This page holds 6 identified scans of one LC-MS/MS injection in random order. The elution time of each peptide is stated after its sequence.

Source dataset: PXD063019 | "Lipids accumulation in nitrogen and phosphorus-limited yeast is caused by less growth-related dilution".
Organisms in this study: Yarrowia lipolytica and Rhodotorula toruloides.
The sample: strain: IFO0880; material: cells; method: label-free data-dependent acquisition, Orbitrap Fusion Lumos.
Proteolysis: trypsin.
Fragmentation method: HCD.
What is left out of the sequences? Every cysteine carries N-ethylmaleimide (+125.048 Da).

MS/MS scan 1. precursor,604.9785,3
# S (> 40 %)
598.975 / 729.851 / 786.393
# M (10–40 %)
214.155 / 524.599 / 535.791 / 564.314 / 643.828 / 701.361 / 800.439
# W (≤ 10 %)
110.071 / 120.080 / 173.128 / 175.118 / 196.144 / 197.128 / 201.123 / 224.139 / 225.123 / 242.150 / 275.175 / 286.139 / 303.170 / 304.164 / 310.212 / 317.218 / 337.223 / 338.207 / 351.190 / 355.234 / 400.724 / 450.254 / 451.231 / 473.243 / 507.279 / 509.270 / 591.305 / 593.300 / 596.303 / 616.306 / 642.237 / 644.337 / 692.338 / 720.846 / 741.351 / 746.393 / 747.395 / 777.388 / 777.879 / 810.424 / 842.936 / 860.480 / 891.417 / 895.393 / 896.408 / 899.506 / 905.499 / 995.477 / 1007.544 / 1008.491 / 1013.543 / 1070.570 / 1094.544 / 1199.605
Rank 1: QLIGDSEGNVVHLFER, probability 99%
Fragment ions: 110.071 is imm H | 120.080 is imm F | 175.118 is y1 | 214.155 is a2 | 224.139 is b2-H2O | 225.123 is b2-NH3 | 242.150 is b2 | 286.139 is int(IGD) | 304.164 is y2 | 337.223 is b3-H2O | 338.207 is b3-NH3 | 351.190 is y5 2+ | 355.234 is b3 | 400.724 is y6 2+ | 450.254 is y7 2+ | 451.231 is y3 | 507.279 is y8 2+ | 509.270 is b5-H2O | 524.599 is y14 3+ | 535.791 is y9 2+ | 564.314 is y4 | 591.305 is y10-H2O 2+ | 596.303 is b6-H2O | 598.975 is parent-H2O 3+ | 616.306 is b12-H2O 2+ | 643.828 is y11 2+ | 692.338 is y12-H2O 2+ | 720.846 is y13-H2O 2+ | 729.851 is y13 2+ | 777.388 is y14-H2O 2+ | 777.879 is y14-NH3 2+ | 786.393 is y14 2+ | 800.439 is y6 | 842.936 is y15 2+ | 896.408 is b9-H2O | 899.506 is y7 | 995.477 is b10-H2O | 1013.543 is y8 | 1070.570 is y9 | 1094.544 is b11-H2O | 1199.605 is y10
Recorded at 70.1 min

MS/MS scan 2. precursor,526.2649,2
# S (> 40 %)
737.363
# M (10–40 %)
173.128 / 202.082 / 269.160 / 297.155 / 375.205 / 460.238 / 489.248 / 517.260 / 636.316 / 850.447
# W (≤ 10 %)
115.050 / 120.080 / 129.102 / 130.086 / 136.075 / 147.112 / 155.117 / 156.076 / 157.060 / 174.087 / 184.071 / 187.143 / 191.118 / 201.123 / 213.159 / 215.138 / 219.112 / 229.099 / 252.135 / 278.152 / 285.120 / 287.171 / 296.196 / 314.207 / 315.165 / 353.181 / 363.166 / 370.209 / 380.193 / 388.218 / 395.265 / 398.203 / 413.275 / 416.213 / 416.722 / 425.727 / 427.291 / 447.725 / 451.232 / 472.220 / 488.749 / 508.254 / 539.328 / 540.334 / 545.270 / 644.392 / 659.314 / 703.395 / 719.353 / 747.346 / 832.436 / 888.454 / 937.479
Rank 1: GGSLTFNPMK, probability 99%
Fragment ions: 115.050 is b2 | 120.080 is imm F | 129.102 is y1-H2O | 130.086 is y1-NH3 | 147.112 is y1 | 173.128 is int(SL-CO) | 174.087 is a3 | 184.071 is b3-H2O | 187.143 is int(LT-CO) | 201.123 is int(SL) | 202.082 is b3 | 215.138 is int(LT) | 229.099 is int(PM) | 278.152 is y2 | 287.171 is a4 | 297.155 is b4-H2O | 315.165 is b4 | 363.166 is int(TFN) | 375.205 is y3 | 388.218 is a5 | 398.203 is b5-H2O | 416.213 is b5 | 416.722 is y7-H2O 2+ | 425.727 is y7 2+ | 460.238 is y8-H2O 2+ | 472.220 is y4-NH3 | 488.749 is y9-H2O 2+ | 489.248 is y4 | 517.260 is parent-H2O 2+ | 545.270 is b6-H2O | 636.316 is y5 | 659.314 is b7-H2O | 719.353 is y6-H2O | 737.363 is y6 | 832.436 is y7-H2O | 850.447 is y7 | 937.479 is y8
Recorded at 50.0 min

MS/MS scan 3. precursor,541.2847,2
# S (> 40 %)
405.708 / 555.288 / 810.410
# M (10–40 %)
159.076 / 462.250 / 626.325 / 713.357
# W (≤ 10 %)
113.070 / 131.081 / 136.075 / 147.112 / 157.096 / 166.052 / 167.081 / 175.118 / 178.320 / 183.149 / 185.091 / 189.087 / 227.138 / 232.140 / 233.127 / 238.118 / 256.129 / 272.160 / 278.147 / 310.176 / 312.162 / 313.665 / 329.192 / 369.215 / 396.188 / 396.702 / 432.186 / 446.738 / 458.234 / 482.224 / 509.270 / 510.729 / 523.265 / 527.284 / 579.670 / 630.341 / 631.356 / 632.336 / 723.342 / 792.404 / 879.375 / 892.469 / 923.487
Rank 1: SALPSAPEPGR, probability 99%
Fragment ions: 131.081 is a2 | 157.096 is int(PS-CO) | 159.076 is b2 | 167.081 is int(PS-H2O) | 175.118 is y1 | 185.091 is int(PS) | 232.140 is y2 | 238.118 is int(PSA-H2O) | 256.129 is int(PSA) | 272.160 is b3 | 278.147 is y5 2+ | 313.665 is y6 2+ | 329.192 is y3 | 369.215 is b4 | 396.702 is y8-H2O 2+ | 405.708 is y8 2+ | 458.234 is y4 | 462.250 is y9 2+ | 482.224 is int(PSAPE) | 509.270 is b6-H2O | 527.284 is b6 | 555.288 is y5 | 626.325 is y6 | 713.357 is y7 | 792.404 is y8-H2O | 810.410 is y8 | 923.487 is y9
Recorded at 34.8 min

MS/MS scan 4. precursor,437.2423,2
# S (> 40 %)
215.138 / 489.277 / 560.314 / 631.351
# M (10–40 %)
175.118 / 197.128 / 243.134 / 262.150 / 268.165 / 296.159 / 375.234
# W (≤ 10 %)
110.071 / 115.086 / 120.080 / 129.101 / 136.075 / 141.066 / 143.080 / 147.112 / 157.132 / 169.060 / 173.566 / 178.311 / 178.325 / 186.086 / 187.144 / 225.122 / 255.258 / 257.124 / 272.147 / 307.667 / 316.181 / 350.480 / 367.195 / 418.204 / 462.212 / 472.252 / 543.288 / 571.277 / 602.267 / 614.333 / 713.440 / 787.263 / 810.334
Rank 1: ELAANLSR, probability 99%
Fragment ions: 115.086 is int(AA-CO) | 143.080 is int(AA) | 175.118 is y1 | 186.086 is int(AN) | 215.138 is a2 | 225.122 is b2-H2O | 243.134 is b2 | 257.124 is int(AAN) | 262.150 is y2 | 272.147 is y5-NH3 2+ | 296.159 is b3-H2O | 307.667 is y6-NH3 2+ | 316.181 is y6 2+ | 367.195 is b4-H2O | 375.234 is y3 | 472.252 is y4-NH3 | 489.277 is y4 | 543.288 is y5-NH3 | 560.314 is y5 | 631.351 is y6
Recorded at 30.5 min

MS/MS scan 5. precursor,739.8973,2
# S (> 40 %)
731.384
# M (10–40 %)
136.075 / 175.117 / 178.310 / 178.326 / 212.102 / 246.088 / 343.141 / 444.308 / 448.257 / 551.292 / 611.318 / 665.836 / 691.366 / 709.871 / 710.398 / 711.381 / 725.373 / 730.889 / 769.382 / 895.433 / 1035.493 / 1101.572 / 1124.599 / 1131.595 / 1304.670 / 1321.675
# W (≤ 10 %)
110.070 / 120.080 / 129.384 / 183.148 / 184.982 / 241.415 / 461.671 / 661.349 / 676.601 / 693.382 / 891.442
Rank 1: PNMLLAEHEIRR, probability 99%
Fragment ions: 110.070 is imm H | 175.117 is y1 | 212.102 is b2 | 246.088 is int(NM) | 343.141 is b3 | 444.308 is y3 | 551.292 is b5-H2O | 691.366 is y11 2+ | 693.382 is y5-NH3 | 710.398 is y5 | 730.889 is parent-H2O 2+ | 731.384 is parent-NH3 2+ | 769.382 is b7 | 1035.493 is b9 | 1304.670 is b11
Recorded at 60.0 min

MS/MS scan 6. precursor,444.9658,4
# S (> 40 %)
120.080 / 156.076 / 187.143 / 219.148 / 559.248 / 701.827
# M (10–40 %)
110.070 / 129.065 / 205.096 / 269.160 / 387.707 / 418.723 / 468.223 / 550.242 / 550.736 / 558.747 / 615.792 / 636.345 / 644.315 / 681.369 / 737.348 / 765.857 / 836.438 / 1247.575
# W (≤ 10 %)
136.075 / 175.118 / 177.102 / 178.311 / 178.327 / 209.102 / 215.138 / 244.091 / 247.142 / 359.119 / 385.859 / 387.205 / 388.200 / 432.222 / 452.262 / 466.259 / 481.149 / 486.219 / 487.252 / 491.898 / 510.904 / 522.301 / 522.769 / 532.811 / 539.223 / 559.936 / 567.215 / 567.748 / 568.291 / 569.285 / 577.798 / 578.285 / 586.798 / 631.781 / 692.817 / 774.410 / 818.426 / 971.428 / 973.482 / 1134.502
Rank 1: VFGADDQAHPAVHYLH, probability 99%
Fragment ions: 110.070 is imm H | 120.080 is imm F | 129.065 is int(GA) | 136.075 is imm Y | 156.076 is y1 | 177.102 is int(FG-CO) | 205.096 is int(FG) | 209.102 is int(AH) | 219.148 is a2 | 244.091 is int(DQ) | 247.142 is b2 | 269.160 is y2 | 359.119 is int(DDQ) | 418.723 is y7 2+ | 432.222 is y3 | 468.223 is y12 3+ | 487.252 is y8 2+ | 491.898 is y13 3+ | 510.904 is y14 3+ | 522.769 is y9 2+ | 559.936 is y15 3+ | 569.285 is y4 | 578.285 is y10-NH3 2+ | 586.798 is y10 2+ | 644.315 is y11 2+ | 681.369 is int(PAVHYL) | 692.817 is y12-H2O 2+ | 701.827 is y12 2+ | 737.348 is y13 2+ | 765.857 is y14 2+ | 836.438 is y7 | 973.482 is y8
Recorded at 41.4 min